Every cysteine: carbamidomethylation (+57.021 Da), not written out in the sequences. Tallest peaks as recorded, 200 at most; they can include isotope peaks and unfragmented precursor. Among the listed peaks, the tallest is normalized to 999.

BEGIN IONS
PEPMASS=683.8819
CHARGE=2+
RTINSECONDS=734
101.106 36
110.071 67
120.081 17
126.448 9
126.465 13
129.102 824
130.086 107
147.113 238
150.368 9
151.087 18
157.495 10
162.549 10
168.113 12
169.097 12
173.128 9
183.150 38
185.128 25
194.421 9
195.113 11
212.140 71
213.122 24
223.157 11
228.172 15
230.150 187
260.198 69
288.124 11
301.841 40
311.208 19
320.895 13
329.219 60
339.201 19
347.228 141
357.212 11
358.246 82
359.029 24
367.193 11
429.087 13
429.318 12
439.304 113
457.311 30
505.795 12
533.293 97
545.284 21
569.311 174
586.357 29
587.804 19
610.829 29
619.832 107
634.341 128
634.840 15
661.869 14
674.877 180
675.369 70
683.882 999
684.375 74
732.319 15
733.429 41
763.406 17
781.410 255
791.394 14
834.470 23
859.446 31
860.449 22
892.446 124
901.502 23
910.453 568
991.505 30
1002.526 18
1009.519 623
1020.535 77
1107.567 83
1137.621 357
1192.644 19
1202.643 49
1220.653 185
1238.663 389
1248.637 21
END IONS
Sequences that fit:
- KTKVEFTGESLK [0.99]
PTMs: none | Precursor mass error: -0.8 ppm | Backbone bonds with an ion: 10 of 11 | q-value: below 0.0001 | Observed mass: 1365.749 Da
Ions assigned: 147.113 = y1+ | 260.198 = y2+ | 347.228 = y3+ | 533.293 = y5+ | 634.341 = y6+ | 781.410 = y7+ | 910.453 = y8+ | 1009.519 = y9+ | 1137.621 = y10+ | 569.311 = y10++ | 1238.663 = y11+ | 619.832 = y11++ | 230.150 = b2+ | 358.246 = b3+ | 457.311 = b4+ | 586.357 = b5+ | 733.429 = b6+ | 834.470 = b7+ | 1020.535 = b9+ | 1107.567 = b10+ | 1220.653 = b11+ | 610.829 = b11++ | 129.102 = y1-H2O+ | 130.086 = y1-NH3+ | 329.219 = y3-H2O+ | 763.406 = y7-H2O+ | 892.446 = y8-H2O+ | 991.505 = y9-H2O+ | 212.140 = b2-H2O+ | 213.122 = b2-NH3+ | 439.304 = b4-H2O+ | 1002.526 = b9-H2O+ | 545.284 = b10-H2O++ | 1202.643 = b11-H2O+ | 101.106 = a1+ | 429.318 = a4+ | 674.877 = precursor-H2O++ | 675.369 = precursor-NH3++ | 683.882 = precursor++ | 228.172 = internal-KV | 339.201 = internal-KVE-H2O | 357.212 = internal-KVE | 120.081 = immonium F

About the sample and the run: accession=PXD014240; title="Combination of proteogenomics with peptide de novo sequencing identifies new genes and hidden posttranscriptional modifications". Species: Sordaria macrospora. Sample conditions: strain: R19027 (wild type); genotype: wild type; genome: PRJNA391581; material: mycelium; time: 7 days; medium: BMM liquid medium; method: trypsin digestion, pH 8. The protein sample was treated with trypsin for digestion.